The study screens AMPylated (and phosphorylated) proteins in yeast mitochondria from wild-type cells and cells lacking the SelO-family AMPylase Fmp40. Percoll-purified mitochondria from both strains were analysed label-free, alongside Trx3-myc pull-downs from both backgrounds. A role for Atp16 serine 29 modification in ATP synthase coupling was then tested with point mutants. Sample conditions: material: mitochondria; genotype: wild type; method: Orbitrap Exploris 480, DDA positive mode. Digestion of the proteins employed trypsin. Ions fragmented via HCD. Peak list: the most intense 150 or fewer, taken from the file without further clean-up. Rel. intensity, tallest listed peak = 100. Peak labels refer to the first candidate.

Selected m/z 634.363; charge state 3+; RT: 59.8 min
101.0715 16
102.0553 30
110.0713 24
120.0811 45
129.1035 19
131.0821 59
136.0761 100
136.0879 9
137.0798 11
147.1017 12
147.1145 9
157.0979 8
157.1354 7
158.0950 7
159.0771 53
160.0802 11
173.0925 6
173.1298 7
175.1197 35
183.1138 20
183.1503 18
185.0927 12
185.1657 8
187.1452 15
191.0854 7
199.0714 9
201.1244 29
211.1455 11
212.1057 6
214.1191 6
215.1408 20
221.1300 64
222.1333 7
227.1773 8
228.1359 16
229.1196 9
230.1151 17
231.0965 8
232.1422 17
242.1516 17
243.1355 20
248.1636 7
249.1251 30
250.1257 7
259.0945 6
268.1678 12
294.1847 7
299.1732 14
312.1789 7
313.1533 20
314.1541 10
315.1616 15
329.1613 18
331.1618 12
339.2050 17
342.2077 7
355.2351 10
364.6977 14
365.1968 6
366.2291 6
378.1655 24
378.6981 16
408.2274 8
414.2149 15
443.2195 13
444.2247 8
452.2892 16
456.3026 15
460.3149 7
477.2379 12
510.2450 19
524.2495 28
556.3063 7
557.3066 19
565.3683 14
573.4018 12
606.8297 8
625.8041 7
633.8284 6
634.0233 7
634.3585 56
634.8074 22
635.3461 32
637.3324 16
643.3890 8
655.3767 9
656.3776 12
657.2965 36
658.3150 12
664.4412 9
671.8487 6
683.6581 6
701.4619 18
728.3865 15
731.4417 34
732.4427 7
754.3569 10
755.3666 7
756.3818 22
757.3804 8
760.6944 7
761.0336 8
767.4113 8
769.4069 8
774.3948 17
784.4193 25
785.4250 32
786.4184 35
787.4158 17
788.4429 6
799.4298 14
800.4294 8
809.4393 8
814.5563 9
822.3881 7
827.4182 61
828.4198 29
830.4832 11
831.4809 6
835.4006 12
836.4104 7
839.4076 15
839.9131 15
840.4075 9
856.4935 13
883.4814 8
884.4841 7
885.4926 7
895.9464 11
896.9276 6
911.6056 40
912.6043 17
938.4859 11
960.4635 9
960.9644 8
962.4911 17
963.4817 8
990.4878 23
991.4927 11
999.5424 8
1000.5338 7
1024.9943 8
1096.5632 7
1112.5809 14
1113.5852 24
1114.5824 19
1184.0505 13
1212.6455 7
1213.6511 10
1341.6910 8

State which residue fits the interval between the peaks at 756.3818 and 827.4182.
The residue mass of alanine (A) is 71.0371, which matches the gap of 71.0364.

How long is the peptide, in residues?
It contains 16 residues.

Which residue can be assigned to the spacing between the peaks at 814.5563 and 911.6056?
For a gap of 97.0493, the match is proline (P), with residue mass 97.0528.

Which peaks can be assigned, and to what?
immonium Y = 136.0761; b7 = 827.4182; immonium F = 120.0811; y8 = 911.6056; immonium E = 102.0553; b7 isotope = 828.4198; immonium H = 110.0713; b8 = 990.4878; b6 = 756.3818; b4 = 510.2450; y1-H2O = 129.1035; b5++ = 329.1613; y6 = 701.4619; y8 isotope = 912.6043; a8 = 962.4911; int PIQ = 339.2050; b6++ = 378.6981; immonium Q = 101.0715; int PIQL = 452.2892; y8++ = 456.3026; b7++ = 414.2149; a6 = 728.3865; a7 = 799.4298; y5 = 573.4018; immonium Y isotope = 137.0798; b8 isotope = 991.4927; int IQL = 355.2351; int PIQLLV = 664.4412; y1 = 147.1145; y7 = 814.5563; b6 isotope = 757.3804; b13-NH3++ = 769.4069; a7 isotope = 800.4294; y4 = 460.3149; y2 = 248.1636

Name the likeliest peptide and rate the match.
RHSEFVAYPIQLLVTK
Probability: 99%

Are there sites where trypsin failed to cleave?
1 found, after R1.